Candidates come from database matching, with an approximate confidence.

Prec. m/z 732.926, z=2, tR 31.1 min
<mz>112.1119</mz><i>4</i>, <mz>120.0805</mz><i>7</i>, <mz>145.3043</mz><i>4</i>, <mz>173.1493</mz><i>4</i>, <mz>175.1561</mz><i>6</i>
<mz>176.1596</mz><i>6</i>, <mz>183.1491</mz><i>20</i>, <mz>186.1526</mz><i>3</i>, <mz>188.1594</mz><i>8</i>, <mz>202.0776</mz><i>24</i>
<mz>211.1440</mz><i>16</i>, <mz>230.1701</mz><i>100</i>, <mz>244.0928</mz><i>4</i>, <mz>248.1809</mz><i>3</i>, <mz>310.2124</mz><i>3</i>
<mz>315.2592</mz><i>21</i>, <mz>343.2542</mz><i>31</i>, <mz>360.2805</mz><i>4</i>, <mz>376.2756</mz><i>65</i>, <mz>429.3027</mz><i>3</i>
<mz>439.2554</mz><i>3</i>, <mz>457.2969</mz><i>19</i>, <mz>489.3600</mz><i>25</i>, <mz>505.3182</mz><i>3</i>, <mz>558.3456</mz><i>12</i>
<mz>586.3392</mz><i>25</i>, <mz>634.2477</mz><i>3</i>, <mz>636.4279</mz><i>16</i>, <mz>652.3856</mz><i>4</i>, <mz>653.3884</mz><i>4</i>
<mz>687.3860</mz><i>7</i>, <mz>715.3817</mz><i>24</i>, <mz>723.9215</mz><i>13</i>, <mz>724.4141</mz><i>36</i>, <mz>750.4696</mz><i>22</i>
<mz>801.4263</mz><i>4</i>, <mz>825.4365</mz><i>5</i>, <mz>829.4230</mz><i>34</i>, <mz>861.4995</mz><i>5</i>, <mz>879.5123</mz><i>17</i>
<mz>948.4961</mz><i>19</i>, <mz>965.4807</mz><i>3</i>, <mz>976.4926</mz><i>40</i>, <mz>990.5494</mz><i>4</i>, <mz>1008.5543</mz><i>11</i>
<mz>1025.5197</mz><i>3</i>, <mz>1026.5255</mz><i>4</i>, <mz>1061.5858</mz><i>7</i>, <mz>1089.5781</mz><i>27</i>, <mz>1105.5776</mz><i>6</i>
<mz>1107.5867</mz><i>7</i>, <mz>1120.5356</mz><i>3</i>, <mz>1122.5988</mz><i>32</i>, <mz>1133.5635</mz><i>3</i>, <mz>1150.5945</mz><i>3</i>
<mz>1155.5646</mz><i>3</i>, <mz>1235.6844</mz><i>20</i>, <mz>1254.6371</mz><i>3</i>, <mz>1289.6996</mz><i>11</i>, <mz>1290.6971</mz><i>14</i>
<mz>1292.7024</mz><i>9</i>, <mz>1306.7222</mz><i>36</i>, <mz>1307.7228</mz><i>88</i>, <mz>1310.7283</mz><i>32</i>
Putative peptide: [TMT6plex]-INEENFLK[TMT6plex]
Conf.: 0.50
Not ruled out: [TMT6plex]-LNEENFIK[TMT6plex] 0.50
The I/L forms fit the peaks equally well.
Peak labels for the leading candidate:
  120.0805 F immonium
  230.1701 tag ion
  244.0928 internal NE
  315.2592 a(1)
  343.2542 b(1)
  376.2756 y(1)
  429.3027 a(2)
  457.2969 b(2)
  489.3600 y(2)
  558.3456 a(3)
  586.3392 b(3)
  636.4279 y(3)
  687.3860 a(4)
  715.3817 b(4)
  723.9215 precursor-H2O^2
  724.4141 precursor-NH3^2
  750.4696 y(4)
  801.4263 a(5)
  829.4230 b(5)
  861.4995 y(5)-H2O
  879.5123 y(5)
  948.4961 a(6)
  976.4926 b(6)
  990.5494 y(6)-H2O
  1008.5543 y(6)
  1061.5858 a(7)
  1089.5781 b(7)
  1105.5776 y(7)-NH3
  1122.5988 y(7)

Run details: The sample originates from Chryseobacterium sp. P567. Recorded for this sample: strain: WX1; material: cells; time: 24 h; medium: doxycycline degradation medium. The enzyme used for digestion was trypsin. Fragmentation was carried out by HCD, with Orbitrap Exploris 480 as the instrument.